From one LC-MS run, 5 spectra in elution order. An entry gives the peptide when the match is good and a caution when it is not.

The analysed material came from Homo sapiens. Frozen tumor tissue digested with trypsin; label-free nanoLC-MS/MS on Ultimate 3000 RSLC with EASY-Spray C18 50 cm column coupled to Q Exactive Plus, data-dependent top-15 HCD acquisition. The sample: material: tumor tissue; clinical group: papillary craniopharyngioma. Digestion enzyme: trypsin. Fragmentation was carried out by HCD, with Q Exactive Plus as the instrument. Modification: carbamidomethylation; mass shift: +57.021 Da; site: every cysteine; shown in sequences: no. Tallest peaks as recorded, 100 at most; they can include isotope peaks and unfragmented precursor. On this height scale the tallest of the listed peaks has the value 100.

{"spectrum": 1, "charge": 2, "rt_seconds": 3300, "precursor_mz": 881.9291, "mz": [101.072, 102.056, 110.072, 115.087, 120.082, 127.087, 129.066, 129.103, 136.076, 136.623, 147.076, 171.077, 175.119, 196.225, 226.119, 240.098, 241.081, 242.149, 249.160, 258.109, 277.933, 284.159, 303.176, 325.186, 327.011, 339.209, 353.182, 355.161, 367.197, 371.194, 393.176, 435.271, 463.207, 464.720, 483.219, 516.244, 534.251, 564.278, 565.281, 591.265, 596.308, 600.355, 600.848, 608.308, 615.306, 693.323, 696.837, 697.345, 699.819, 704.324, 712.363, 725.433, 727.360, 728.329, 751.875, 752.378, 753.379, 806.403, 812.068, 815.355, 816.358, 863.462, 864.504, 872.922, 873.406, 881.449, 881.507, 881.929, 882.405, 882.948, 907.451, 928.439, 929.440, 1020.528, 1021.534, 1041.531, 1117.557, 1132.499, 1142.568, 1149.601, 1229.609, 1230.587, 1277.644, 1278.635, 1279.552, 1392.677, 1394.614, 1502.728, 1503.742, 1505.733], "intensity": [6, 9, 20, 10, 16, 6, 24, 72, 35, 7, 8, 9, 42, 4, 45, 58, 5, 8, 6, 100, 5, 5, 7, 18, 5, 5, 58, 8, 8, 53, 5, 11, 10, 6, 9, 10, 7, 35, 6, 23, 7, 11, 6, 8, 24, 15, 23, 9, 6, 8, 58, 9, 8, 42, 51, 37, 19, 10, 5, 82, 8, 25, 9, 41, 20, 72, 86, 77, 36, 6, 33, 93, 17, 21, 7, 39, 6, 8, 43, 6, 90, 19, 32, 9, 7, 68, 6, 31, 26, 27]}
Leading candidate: EQLYSTILSHQCQR, 99%
Elemental formula: C74H119N23O25S
Protein: G-protein-signaling modulator 3 (GPSM3, Q9Y4H4)
Taxon: Homo sapiens
Stretches of unproven order: E1-Q2
Peaks accounted for: y(1) 175.12 | y(2) 303.18 | y(3) 463.21 | y(4) 591.27 | y(5) 728.33 | y(6) 815.36 | y(7) 928.44 | y(7)²⁺ 464.72 | y(8) 1041.53 | y(9) 1142.57 | y(10) 1229.61 | y(10)²⁺ 615.31 | y(11) 1392.68 | y(11)²⁺ 696.84 | y(12) 1505.73 | b(2) 258.11 | b(3) 371.19 | b(4) 534.25 | b(2)-H2O 240.10 | b(2)-NH3 241.08 | b(3)-H2O 353.18 | b(4)-H2O 516.24 | b(6)-H2O 704.32 | a(1) 102.06 | p-H2O²⁺ 872.92 | p-NH3²⁺ 873.41 | p²⁺ 881.93 | internal-QL 242.15 | Imm-Q 101.07 | Imm-H 110.07 | Imm-Y 136.08 | y(11)²⁺ 13C 697.35 | y(6) 13C 816.36 | y(7) 13C 929.44

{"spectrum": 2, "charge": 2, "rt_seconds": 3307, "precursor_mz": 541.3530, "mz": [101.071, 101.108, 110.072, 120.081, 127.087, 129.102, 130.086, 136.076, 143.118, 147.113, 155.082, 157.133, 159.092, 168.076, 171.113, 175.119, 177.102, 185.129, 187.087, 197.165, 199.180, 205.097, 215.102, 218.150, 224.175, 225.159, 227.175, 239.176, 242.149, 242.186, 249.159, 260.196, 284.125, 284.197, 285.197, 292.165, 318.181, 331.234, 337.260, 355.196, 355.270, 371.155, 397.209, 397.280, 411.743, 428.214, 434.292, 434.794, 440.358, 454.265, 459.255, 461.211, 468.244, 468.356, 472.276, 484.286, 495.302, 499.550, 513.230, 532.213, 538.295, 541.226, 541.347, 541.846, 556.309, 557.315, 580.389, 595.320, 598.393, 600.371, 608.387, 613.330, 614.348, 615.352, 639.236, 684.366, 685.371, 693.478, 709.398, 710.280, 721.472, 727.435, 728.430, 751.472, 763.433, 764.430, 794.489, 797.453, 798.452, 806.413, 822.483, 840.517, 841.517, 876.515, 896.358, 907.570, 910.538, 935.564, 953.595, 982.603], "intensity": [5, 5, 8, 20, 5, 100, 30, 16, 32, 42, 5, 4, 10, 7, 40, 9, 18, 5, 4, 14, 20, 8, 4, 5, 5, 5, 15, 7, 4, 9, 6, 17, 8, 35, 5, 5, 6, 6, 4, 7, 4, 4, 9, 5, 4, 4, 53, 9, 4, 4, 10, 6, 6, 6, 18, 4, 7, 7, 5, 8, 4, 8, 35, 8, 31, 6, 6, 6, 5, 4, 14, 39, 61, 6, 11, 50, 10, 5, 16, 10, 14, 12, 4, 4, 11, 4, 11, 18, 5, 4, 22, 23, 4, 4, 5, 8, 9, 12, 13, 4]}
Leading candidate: KILLLEAGPK, 99%
Elemental formula: C51H92N12O13
Protein: Ubiquinone biosynthesis monooxygenase COQ6, mitochondrial (COQ6, Q9Y2Z9)
Taxon: Homo sapiens
Stretches of unproven order: L5-P9
Peaks accounted for: y(1) 147.11 | y(6) 614.35 | y(7) 727.44 | y(8) 840.52 | y(9) 953.60 | b(2) 242.19 | b(3) 355.27 | b(4) 468.36 | y(1)-H2O 129.10 | y(1)-NH3 130.09 | y(4)-NH3 355.20 | b(2)-H2O 224.18 | b(2)-NH3 225.16 | b(3)-H2O 337.26 | a(1) 101.11 | a(4) 440.36 | y(6) 13C 615.35 | y(8) 13C 841.52
Probably co-isolated: VDIRPQLLK (2+, m/z 541.34): b(2) 215.10 | y(2) 260.20 | b(4) 484.29 | y(5) 598.39 | b(6) 709.40 | b(7) 822.48 | b(8) 935.56 | y(8) 982.60

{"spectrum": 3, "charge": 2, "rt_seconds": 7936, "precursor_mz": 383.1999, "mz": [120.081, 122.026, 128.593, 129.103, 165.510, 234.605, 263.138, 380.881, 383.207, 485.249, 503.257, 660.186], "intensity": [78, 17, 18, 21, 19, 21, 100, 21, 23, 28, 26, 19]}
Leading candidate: YVPSSGR, 60%; or none of these, 40%
Peaks accounted for: y(5) 503.26 | b(2) 263.14 | y(5)-H2O 485.25

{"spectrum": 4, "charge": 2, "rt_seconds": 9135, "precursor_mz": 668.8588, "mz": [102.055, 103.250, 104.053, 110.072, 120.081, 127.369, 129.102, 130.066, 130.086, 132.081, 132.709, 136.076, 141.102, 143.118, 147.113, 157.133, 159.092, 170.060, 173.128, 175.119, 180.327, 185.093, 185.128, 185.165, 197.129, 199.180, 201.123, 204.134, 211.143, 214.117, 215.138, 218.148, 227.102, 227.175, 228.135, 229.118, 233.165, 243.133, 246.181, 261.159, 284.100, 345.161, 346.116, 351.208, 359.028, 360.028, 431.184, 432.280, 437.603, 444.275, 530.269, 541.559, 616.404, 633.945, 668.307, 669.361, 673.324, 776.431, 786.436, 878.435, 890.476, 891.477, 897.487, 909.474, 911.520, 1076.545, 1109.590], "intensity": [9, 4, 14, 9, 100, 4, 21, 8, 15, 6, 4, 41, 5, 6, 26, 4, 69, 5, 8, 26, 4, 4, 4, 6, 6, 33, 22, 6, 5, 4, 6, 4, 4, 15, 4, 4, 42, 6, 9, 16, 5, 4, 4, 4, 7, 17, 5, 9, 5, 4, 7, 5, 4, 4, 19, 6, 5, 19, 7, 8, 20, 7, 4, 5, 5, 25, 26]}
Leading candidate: FLWNCALSVVK, 99%
Elemental formula: C63H97N15O15S
Protein: Phospholipid-transporting ATPase ABCA1 (ABCA1, O95477)
Taxon: Homo sapiens
Stretches of unproven order: F1-L2, A6-L7, S8-V9
Peaks accounted for: y(1) 147.11 | y(2) 246.18 | y(4) 432.28 | y(6) 616.40 | y(7) 776.43 | y(8) 890.48 | y(9) 1076.55 | b(2) 261.16 | y(1)-H2O 129.10 | y(1)-NH3 130.09 | y(9)-NH3²⁺ 530.27 | a(2) 233.17 | internal-AL-CO 157.13 | internal-LS-CO 173.13 | internal-AL 185.13 | internal-LS 201.12 | internal-CAL 345.16 | internal-NCA 346.12 | Imm-F 120.08 | Imm-W 159.09 | y(8) 13C 891.48

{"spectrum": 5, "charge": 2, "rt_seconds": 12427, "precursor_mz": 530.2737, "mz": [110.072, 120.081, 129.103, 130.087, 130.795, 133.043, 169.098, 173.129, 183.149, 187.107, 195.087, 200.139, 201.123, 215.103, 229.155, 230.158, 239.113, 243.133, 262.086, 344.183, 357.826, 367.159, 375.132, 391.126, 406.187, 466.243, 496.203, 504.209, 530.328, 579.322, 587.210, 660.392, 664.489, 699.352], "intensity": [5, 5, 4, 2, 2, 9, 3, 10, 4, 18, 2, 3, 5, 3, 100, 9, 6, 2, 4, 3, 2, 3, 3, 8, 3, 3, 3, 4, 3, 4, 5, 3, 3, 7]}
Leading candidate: LLDQMETPL, 60%; or none of these, 40%
Peaks accounted for: y(2) 229.16 | internal-DQM 375.13 | y(2) 13C 230.16